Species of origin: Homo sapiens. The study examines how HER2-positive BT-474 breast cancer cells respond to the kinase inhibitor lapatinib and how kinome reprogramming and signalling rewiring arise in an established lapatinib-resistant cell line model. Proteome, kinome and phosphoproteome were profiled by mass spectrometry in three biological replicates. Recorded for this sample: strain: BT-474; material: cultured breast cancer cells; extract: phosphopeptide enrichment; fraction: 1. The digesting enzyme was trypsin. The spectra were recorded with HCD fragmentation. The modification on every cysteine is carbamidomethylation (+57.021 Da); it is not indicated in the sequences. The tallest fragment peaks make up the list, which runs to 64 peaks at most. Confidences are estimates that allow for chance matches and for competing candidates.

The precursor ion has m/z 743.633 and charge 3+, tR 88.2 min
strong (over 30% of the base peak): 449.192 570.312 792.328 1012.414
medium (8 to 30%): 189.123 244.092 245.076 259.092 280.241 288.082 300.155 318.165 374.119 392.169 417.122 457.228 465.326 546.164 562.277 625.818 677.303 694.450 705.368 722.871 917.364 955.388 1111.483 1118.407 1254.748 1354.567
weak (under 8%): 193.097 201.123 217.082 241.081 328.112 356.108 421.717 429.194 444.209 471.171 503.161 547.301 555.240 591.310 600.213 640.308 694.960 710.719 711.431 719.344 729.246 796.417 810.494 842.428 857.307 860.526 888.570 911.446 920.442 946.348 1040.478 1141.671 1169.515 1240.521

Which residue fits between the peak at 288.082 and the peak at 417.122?
Observed 129.040, residue mass 129.043, matched to glutamate (E).

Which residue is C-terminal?
R, arginine.

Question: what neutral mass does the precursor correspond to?
Evaluating 3 × (m/z − 1.00728) gives 2227.877 Da.

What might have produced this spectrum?
(carb)-EDEEESLNEVGYDDIGGCR
Estimated confidence: confident

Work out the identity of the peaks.
1012.414: y9+, 449.192: y4+, 792.328: y7+, 562.277: y5+, 677.303: y6+, 1111.483: y10+, 245.076: DE internal, 955.388: y8+, 374.119: DEE internal, 288.082: b2+, 259.092: EE internal, 417.122: b3+, 392.169: y3+, 244.092: NE internal, 1354.567: y12+, 546.164: b4+, 1118.407: b9+, 1240.521: y11+, 241.081: EE-H2O internal, 356.108: DEE-H2O internal, 444.209: ESLN internal, 503.161: DEEE internal, 857.307: b7-H2O+, 201.123: SL internal, 217.082: ES internal